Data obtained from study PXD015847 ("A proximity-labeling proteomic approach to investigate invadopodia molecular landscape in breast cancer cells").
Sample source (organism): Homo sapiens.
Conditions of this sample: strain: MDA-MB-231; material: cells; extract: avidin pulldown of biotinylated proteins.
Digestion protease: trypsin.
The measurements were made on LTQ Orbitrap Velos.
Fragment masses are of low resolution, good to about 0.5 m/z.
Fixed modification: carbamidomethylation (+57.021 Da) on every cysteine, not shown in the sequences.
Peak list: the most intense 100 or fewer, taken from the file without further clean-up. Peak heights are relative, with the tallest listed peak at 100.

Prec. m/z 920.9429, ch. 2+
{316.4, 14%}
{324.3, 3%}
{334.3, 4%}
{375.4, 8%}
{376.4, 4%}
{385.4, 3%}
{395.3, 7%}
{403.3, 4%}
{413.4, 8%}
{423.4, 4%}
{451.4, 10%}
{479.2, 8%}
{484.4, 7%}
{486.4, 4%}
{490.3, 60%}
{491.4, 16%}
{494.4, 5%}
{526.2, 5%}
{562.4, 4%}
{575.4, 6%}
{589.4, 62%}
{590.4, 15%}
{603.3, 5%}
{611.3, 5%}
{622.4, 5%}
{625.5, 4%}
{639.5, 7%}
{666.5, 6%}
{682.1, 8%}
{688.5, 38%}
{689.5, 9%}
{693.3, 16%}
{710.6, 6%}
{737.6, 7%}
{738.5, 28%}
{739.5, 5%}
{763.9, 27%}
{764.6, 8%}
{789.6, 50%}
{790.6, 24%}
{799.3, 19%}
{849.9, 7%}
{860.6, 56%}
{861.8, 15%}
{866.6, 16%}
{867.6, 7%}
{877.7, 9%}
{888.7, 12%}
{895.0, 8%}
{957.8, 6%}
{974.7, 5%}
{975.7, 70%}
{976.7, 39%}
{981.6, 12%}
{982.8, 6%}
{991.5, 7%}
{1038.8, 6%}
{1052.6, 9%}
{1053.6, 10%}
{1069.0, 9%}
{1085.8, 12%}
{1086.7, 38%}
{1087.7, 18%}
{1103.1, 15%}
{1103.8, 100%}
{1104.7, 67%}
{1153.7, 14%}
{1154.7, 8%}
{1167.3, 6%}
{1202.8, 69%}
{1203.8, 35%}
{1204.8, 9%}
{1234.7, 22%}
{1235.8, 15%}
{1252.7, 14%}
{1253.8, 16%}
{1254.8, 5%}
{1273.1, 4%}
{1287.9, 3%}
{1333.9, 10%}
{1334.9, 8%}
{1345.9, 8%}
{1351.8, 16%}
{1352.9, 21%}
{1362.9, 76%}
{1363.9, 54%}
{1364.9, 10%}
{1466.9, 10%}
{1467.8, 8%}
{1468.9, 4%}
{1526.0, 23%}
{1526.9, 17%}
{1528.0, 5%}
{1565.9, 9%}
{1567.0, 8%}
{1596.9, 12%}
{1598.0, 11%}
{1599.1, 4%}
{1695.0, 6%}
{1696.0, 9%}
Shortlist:
#1 MLAYCVQDATVVDVEK (confidence 0.99)
Precursor mass error: -1.9 ppm | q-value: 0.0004 | Protein's organism: Homo sapiens | Measured neutral mass: 1839.871 Da | Order not fixed by the main ion series: M1-L2
Matched peaks: 316.4 -> b3, 375.4 -> y3, 451.4 -> a4, 490.3 -> y4, 491.4 -> y4+i, 589.4 -> y5, 590.4 -> y5+i, 639.5 -> b5, 682.1 -> y12^2, 688.5 -> y6, 689.5 -> y6+i, 710.6 -> a6, 738.5 -> b6, 739.5 -> b6+i, 789.6 -> y7, 790.6 -> y7+i, 860.6 -> y8, 861.8 -> y8+i, 866.6 -> b7, 867.6 -> b7+i, 957.8 -> y9-H2O, 975.7 -> y9, 976.7 -> y9+i, 981.6 -> b8, 1052.6 -> b9, 1085.8 -> y10-H2O, 1086.7 -> y10-NH3, 1087.7 -> y10-NH3+i, 1103.8 -> y10, 1104.7 -> y10+i, 1153.7 -> b10, 1154.7 -> b10+i, 1202.8 -> y11, 1203.8 -> y11+i, 1234.7 -> b11-H2O, 1235.8 -> b11-H2O+i, 1252.7 -> b11, 1333.9 -> b12-H2O, 1334.9 -> b12-H2O+i, 1351.8 -> b12, 1362.9 -> y12, 1363.9 -> y12+i, 1466.9 -> b13, 1467.8 -> b13+i, 1526.0 -> y13, 1526.9 -> y13+i, 1565.9 -> b14, 1567.0 -> b14+i, 1596.9 -> y14, 1598.0 -> y14+i, 1695.0 -> b15